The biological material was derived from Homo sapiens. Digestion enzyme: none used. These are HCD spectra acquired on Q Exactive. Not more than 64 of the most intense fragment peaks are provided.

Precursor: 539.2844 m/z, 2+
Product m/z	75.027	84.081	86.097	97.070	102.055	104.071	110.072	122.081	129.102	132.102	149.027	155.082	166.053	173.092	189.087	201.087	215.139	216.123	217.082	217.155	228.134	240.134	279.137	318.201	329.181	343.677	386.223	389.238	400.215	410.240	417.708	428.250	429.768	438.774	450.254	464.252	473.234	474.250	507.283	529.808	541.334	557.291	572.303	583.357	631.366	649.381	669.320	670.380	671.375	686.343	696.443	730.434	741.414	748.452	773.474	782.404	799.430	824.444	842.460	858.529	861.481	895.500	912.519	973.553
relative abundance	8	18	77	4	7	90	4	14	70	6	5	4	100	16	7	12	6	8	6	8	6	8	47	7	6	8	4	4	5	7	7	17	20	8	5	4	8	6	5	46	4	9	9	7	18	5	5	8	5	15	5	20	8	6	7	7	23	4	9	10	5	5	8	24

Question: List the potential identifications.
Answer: SEKQVNILM[+15.9949]
P(correct): 99%

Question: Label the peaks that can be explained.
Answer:
166.053  y1
86.097  Imm-L/I
279.137  y2
799.430  b7
84.081  Imm-K-NH3
686.343  b6
572.303  b5
343.677  b6++
473.234  b4
912.519  b8
782.404  b7-NH3
102.055  Imm-E
189.087  a2
215.139  y2-CH4SO
217.082  b2
861.481  y7
507.283  precursor-CH4SO++
400.215  b7++
669.320  b6-NH3
541.334  y5-CH4SO